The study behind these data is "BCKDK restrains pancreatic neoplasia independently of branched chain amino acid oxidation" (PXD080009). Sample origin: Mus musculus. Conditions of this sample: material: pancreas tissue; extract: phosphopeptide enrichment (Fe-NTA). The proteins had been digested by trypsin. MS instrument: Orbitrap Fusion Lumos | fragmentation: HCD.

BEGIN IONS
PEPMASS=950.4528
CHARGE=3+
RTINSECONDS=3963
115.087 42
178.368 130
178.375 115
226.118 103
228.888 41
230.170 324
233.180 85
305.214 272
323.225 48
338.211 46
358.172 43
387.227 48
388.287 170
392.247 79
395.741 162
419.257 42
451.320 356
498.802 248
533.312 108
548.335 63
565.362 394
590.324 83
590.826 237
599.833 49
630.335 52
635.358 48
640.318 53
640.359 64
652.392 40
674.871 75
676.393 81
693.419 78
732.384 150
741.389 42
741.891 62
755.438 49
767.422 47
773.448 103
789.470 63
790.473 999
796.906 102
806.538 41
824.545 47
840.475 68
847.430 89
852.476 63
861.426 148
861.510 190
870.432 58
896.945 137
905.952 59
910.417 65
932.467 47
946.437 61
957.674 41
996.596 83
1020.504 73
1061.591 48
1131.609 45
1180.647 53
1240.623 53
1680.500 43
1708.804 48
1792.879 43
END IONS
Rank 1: [TMTpro]-SK[TMTpro]GDS[Phospho]DVS[Phospho]DEEAAPQNK[TMTpro]
ID confidence: 0.99
PTMs: a TMTpro tag on the N-terminus, a TMTpro tag on K2, phosphorylation on S5, phosphorylation on S8 and a TMTpro tag on K17 | Molecular formula: C94[13C]21H190N24[15N]6O48P2 | Monoisotopic mass: 2848.3351 Da | Neutral mass: 2848.337 Da
Labelled peaks: 451.320 y1; 565.362 y2; 693.419 y3; 790.473 y4; 395.741 y4(2+); 861.510 y5; 1061.591 y7; 392.247 b1; 824.545 b2; 996.596 b4; 498.802 b4(2+); 548.335 y2-NH3; 676.393 y3-NH3; 773.448 y4-NH3; 387.227 y4-NH3(2+); 806.538 b2-H2O; 533.312 b5-H3PO4(2+); 1180.647 b6-H3PO4; 590.826 b6-H3PO4(2+); 640.359 b7-H3PO4(2+); 910.417 b11-H3PO4(2+); 226.118 int. PQ; 305.214 tag ion